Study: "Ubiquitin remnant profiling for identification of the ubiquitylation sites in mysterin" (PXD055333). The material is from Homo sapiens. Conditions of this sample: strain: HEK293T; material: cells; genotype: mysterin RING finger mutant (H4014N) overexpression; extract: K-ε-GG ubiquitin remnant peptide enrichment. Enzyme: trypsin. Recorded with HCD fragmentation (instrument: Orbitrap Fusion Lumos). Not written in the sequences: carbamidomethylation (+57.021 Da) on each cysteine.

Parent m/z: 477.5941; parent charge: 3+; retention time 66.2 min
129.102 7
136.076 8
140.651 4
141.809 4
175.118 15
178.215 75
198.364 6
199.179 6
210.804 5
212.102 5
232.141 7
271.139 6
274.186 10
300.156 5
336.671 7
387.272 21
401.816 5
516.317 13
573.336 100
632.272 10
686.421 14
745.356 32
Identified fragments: {"y1": 175.12, "y2": 274.19, "int(IGE)": 300.16, "y3": 387.27, "y4": 516.32, "y5": 573.34, "b4": 632.27, "y6": 686.42, "b5": 745.36}
Best match: MK[+114.0429]EELIGELVR 99%
Mods: a diglycine remnant of ubiquitin on K2
Formula: C61H107N17O20S
Precursor mass error: +0.4 ppm
Explained intensity: 60%
Bond coverage: 7 of 10
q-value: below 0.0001
Protein: Kinesin-like protein KIF7 (KIF7, Q2M1P5)
Taxon: Homo sapiens
Order taken from the database: M1-E4